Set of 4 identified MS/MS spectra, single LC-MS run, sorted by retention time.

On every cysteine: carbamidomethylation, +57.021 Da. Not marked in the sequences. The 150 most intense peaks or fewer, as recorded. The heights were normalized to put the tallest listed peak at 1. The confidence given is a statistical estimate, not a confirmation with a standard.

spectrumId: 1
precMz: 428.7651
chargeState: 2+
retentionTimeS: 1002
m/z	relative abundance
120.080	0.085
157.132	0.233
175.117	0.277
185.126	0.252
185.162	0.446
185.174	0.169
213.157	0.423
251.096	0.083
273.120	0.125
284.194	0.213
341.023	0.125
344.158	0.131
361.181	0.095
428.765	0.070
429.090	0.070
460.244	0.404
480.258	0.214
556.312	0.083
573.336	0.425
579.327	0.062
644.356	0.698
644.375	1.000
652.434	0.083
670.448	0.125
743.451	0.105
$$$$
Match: LVALVADR (99%)
Elemental formula: C38H69N11O11 | Precursor error: -2.5 ppm | Intensity explained: 71%
Identified fragments:
157.132 int(AL-CO)
175.117 y1+
185.126 int(AL)
185.162 a2+
213.157 b2+
273.120 y2-NH3+
284.194 b3+
344.158 y3-NH3+
361.181 y3+
428.765 prec++
460.244 y4+
556.312 y5-NH3+
573.336 y5+
644.375 y6+
743.451 y7+

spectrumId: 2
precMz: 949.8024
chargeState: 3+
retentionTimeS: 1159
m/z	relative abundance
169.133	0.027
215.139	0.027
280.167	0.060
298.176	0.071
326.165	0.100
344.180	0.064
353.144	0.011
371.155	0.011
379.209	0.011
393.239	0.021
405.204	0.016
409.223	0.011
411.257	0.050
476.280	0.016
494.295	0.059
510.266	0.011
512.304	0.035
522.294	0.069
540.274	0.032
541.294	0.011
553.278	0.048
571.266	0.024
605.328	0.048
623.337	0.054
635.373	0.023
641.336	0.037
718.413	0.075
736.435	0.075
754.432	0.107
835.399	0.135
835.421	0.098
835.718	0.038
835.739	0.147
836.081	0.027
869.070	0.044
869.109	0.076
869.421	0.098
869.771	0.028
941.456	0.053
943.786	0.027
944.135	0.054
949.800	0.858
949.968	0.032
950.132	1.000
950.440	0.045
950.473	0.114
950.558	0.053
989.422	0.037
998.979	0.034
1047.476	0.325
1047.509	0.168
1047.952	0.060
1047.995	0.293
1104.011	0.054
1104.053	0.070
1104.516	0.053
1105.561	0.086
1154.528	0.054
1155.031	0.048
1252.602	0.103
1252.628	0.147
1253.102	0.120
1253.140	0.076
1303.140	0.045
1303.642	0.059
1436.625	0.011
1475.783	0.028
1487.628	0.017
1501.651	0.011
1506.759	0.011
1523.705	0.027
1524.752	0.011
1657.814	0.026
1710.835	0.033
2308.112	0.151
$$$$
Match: EITPVTLPDGTTVSTDDGPRPGTTYEK (90%)
Elemental formula: C122H195N31O47 | Precursor error: +1.1 ppm | Intensity explained: 65%
Identified fragments:
215.139 a2+
298.176 int(TPV)
326.165 b3-H2O+
344.180 b3+
371.155 int(PDGT)
411.257 int(ITPV)
522.294 b5-H2O+
540.274 y4+
553.278 y10++
571.266 int(PDGTTV)
623.337 b6-H2O+
641.336 b6+
736.435 b7-H2O+
754.432 b7+
941.456 y18++
943.786 prec-H2O+++
944.135 prec-NH3+++
949.800 prec+++
950.132 prec+++ M+1
950.473 prec+++ M+2
1047.476 y20++
1104.011 y21++
1104.053 b22++
1104.516 y21++ M+1
1105.561 y10+
1154.528 y22++
1155.031 y22++ M+1
1252.602 y24++
1253.102 y24++ M+1
1303.140 y25++
1303.642 y25++ M+1
1523.705 y14+
2308.112 b23+

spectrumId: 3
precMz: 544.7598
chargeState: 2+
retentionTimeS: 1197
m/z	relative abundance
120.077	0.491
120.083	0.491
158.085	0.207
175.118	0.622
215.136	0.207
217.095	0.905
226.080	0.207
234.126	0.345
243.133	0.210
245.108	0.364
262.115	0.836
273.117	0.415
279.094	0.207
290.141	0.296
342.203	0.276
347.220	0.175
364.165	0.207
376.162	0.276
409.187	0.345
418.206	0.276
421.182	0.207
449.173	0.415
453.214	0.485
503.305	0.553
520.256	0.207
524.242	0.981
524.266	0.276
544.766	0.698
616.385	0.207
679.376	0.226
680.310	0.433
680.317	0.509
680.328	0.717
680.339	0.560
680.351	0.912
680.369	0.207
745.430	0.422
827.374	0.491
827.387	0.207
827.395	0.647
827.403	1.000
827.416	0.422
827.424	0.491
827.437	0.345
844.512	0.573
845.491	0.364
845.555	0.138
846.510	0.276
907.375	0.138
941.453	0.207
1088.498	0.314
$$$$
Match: FNFGVAYDR (99%)
Elemental formula: C51H69N13O14 | Precursor error: -3.3 ppm | Intensity explained: 35%
Identified fragments:
120.083 Imm-F
175.118 y1+
234.126 a2+
262.115 b2+
273.117 y2-NH3+
290.141 y2+
409.187 b3+
418.206 int(NFGV)
449.173 b4-NH3+
453.214 y3+
524.242 y4+
680.339 y6+
827.403 y7+
941.453 y8+

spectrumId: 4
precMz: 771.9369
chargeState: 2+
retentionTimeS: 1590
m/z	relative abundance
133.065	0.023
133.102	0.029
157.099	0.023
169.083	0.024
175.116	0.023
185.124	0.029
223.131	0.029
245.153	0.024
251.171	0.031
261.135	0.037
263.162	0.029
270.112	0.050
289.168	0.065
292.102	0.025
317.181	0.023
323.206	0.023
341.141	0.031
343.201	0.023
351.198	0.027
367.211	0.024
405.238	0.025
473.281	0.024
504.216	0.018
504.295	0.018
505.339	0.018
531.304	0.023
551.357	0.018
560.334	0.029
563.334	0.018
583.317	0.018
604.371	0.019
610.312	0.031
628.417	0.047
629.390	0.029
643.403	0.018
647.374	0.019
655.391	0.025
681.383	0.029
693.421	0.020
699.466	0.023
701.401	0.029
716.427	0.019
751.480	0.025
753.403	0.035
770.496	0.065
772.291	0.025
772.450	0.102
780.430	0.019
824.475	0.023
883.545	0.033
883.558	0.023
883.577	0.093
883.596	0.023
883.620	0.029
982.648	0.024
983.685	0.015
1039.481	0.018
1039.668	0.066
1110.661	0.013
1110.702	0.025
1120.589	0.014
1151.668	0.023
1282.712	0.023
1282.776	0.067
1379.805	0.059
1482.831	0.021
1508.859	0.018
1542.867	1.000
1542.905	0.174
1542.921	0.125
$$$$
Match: YPGDAGVLAALLLNR (90%)
Elemental formula: C70H115N19O20 | Precursor error: +1.7 ppm | Intensity explained: 41%
Identified fragments:
504.216 b5+
604.371 y12-H2O++
628.417 y5+
883.577 y8+
982.648 y9+
1039.668 y10+
1110.702 y11+
1379.805 y14+
1542.867 prec+

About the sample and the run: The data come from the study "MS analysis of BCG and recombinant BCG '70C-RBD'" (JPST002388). The sample: organism: Mycobacterium bovis BCG; medium: Sauton medium; extract: SDS-PAGE gel band, in-gel trypsin digest. Digestion: trypsin. Instrument for these spectra: TripleTOF 5600.